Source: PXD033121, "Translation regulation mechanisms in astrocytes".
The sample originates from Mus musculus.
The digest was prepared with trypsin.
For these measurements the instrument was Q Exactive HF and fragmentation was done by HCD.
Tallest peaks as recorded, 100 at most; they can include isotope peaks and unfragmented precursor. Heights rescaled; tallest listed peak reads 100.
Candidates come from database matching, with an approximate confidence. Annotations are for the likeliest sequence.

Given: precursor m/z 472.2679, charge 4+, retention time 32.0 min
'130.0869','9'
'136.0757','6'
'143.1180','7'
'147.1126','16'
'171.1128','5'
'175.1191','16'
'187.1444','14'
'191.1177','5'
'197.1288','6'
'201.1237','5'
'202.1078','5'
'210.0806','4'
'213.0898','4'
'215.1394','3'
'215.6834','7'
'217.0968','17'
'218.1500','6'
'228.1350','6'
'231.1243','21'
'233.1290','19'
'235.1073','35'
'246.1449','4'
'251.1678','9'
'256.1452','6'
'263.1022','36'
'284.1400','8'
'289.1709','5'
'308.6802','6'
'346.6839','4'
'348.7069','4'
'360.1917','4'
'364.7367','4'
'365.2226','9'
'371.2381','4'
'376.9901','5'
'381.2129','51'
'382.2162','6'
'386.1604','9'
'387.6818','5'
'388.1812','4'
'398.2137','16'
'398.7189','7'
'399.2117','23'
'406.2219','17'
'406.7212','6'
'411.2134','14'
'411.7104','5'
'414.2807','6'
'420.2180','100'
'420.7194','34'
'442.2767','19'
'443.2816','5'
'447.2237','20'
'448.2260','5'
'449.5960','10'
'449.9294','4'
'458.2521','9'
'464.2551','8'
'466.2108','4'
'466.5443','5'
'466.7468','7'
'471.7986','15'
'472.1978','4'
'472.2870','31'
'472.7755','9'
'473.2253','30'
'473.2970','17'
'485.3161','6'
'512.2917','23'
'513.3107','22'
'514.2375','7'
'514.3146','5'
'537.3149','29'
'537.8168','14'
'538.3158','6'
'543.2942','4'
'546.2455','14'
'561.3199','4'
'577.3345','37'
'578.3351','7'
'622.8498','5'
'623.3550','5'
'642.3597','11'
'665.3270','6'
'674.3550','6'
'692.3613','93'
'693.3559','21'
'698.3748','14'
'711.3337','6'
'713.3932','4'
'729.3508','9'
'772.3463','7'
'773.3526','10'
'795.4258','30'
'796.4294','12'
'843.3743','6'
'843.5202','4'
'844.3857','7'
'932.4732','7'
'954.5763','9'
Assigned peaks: 175.1191 = y1 +R; 399.2117 = y3 +SH; 512.2917 = y4 +I; 698.3748 = y5 +W; 795.4258 = y6 +P; 398.2137 = y6++; 932.4732 = y7 +H; 466.7468 = y7++; 622.8498 = y10++ +ALK; 371.2381 = b3 +RIT; 442.2767 = b4 +A; 513.3107 = b5 +A; 642.3597 = b6 +E; 713.3932 = b7 +A; 954.5763 = b9 +LK; 537.3149 = b10-H2O++; 414.2807 = a4; 485.3161 = a5; 398.7189 = y6++ iso1; 443.2816 = b4 iso1; 514.3146 = b5 iso1; 537.8168 = b10-H2O++ iso1; 538.3158 = b10-H2O++ iso2; 623.3550 = y10++ iso1; 796.4294 = y6 iso1
Best match: RITAAEALKHPWISHR
Confidence: 0.99
Modified residues: none
Calculated mass: 1885.0435 Da
Precursor error: -0.5 ppm
Share of listed intensity explained: 24%
Bond coverage: 11 of 15
Protein: Calcium/calmodulin-dependent protein kinase type II subunit alpha (Camk2a, P11798)
Protein positions: 259-274
Organism: Mus musculus
Neutral mass: 1885.042 Da
Residues whose order the peaks leave open: R1-T3, L8-K9, S14-H15